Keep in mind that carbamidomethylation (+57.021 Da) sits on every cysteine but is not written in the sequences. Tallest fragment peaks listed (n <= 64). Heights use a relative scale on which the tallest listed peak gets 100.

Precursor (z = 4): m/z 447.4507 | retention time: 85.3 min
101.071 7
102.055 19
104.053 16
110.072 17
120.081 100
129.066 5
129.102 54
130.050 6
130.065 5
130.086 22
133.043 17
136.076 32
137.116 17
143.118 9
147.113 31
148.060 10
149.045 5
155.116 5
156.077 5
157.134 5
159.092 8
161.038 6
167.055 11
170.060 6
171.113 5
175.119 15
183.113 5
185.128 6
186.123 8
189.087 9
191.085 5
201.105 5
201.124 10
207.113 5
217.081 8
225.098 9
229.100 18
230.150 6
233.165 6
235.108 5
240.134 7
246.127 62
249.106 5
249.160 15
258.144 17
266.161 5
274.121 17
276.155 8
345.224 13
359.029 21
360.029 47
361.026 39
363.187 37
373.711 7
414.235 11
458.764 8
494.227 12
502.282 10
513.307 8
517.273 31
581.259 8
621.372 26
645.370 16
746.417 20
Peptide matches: {"CLFN[Deamidated]HKFEESMSEK": "highly likely"}
Formula: C77H115N19O26S2
Monoisotopic mass: 1785.7702 Da
Share of listed intensity explained: 44%
Backbone bonds with an ion: 6 of 13
Protein match: Golgi apparatus protein 1 (GLG1, Q92896)
Precursor neutral mass: 1785.774 Da
Order not fixed by the main ion series: C1-L2, F3-E9
Matched peaks:
102.055 imm. E
104.053 imm. M
110.072 imm. H
120.081 imm. F
129.102 y1-H2O
130.086 y1-NH3
133.043 a1
147.113 y1
246.127 a2
258.144 y2-H2O
274.121 b2
276.155 y2
363.187 y3
494.227 y4
581.259 y5

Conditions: The sample was prepared from Homo sapiens. Experimental condition: material: breast tumour tissue (FFPE) spiked with super-SILAC mix. Proteolytic enzyme: trypsin. The data were collected using HCD fragmentation.